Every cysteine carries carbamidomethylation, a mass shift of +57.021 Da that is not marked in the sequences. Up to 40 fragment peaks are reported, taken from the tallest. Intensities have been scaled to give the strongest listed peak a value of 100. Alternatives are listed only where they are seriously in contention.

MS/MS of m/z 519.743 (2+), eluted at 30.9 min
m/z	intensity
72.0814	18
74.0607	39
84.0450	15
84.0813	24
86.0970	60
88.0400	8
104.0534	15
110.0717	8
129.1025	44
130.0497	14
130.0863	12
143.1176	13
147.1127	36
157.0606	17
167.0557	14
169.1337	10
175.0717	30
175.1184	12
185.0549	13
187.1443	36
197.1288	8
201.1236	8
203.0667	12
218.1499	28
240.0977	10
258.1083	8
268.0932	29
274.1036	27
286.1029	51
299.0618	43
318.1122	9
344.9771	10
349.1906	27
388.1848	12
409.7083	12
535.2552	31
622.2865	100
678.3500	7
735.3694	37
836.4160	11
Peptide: DSTLSGEMAK (very strong, 99%)
Mods: none; Molecular formula: C41H71N11O18S; Matched intensity: 70%; Bond coverage: 7 of 9; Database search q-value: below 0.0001; Protein match: F-actin cross-linking protein (DPMN_090261, A0A9D4KXE1); Residues: 613-622; Taxon: Dreissena polymorpha; Measured neutral mass: 1037.471 Da; Order not fixed by the main ion series: D1-S2, G6-E7
Peaks accounted for: 147.11 = y(1) +K, 218.15 = y(2) +A, 349.19 = y(3) +M, 535.26 = y(5) +GE, 622.29 = y(6) +S, 735.37 = y(7) +L, 836.42 = y(8) +T, 203.07 = b(2) +DS, 129.10 = y(1)-H2O, 130.09 = y(1)-NH3, 201.12 = y(2)-NH3, 409.71 = y(8)-H2O^2+, 185.05 = b(2)-H2O, 286.10 = b(3)-H2O, 88.04 = a(1), 175.07 = a(2), 274.10 = internal SGE, 318.11 = internal GEM, 74.06 = imm. T, 84.05 = imm. E-H2O, 84.08 = imm. K-NH3, 86.10 = imm. L/I, 104.05 = imm. M

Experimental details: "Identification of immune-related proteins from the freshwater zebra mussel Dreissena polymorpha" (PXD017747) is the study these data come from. Sample species: Dreissena polymorpha. The digestion used trypsin. The instrument was Q Exactive HF.